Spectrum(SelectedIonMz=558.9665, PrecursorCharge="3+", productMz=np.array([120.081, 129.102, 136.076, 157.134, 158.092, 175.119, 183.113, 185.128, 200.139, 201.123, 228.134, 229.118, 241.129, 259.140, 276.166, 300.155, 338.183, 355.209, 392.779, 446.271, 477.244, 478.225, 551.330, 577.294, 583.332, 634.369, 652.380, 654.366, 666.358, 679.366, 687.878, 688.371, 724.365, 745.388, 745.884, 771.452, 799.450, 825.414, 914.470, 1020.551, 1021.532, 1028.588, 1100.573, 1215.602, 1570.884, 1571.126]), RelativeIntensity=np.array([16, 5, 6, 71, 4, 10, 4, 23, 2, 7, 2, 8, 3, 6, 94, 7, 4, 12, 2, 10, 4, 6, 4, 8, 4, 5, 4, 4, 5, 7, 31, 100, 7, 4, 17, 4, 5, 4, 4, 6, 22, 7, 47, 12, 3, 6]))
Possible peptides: {"ALDPTRPVTFVSN[+0.9840]TR": "99%"}
Calculated monoisotopic mass: 1673.8737 Da
Mass error: +2.4 ppm
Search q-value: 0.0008
Protein: Beta-glucuronidase (Gusb, P06760)
Location: 468-482
Taxon: Rattus norvegicus
Observed mass: 1673.878 Da
Explained peaks:
175.12 → y1
276.17 → y2
478.23 → y4
577.29 → y5
724.37 → y6
825.41 → y7
1021.53 → y9
688.37 → y12 2+
745.88 → y13 2+
185.13 → b2
300.16 → b3
158.09 → y1-NH3
259.14 → y2-NH3
679.37 → y12-H2O 2+
157.13 → a2
183.11 → VT-H2O internal
201.12 → VT internal
229.12 → LD internal
355.21 → PTR internal
551.33 → PTRPV internal
652.38 → PTRPVT internal
120.08 → immonium F

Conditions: The sample was obtained from Rattus norvegicus. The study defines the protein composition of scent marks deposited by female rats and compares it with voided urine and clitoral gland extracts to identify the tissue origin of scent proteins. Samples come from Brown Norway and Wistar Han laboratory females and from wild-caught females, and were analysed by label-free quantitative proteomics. Experimental condition: method: nanoLC-MS/MS, data-dependent acquisition, label-free. Peptides were generated by digestion with trypsin.